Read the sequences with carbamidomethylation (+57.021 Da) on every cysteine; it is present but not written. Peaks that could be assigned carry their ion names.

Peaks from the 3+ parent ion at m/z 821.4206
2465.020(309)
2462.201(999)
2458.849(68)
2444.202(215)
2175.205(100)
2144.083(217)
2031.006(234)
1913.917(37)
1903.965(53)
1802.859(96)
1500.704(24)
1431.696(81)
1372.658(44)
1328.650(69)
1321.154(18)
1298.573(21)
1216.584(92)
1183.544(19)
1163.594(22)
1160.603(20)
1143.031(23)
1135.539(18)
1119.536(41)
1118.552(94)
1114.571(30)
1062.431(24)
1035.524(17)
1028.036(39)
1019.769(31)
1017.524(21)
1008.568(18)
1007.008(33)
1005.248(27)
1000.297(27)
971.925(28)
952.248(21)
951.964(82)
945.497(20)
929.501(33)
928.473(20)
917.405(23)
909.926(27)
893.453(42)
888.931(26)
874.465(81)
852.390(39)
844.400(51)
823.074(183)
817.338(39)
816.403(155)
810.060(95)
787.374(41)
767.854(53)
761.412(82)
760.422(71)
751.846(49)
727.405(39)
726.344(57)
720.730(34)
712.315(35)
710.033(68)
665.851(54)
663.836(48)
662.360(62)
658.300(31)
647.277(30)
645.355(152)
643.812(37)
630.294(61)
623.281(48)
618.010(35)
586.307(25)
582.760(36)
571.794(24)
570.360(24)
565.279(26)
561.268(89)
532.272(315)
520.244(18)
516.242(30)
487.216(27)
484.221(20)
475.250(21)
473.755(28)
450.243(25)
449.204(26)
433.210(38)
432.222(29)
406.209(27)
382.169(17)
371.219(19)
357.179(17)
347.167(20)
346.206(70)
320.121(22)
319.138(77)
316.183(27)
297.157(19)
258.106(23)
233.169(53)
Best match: unassigned

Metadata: Species of origin: Homo sapiens. Conditions of this sample: strain: Caco-2; material: cells. The proteins were cleaved with trypsin. Instrument: Q Exactive. Note that fragments of known charge are reported as if singly charged.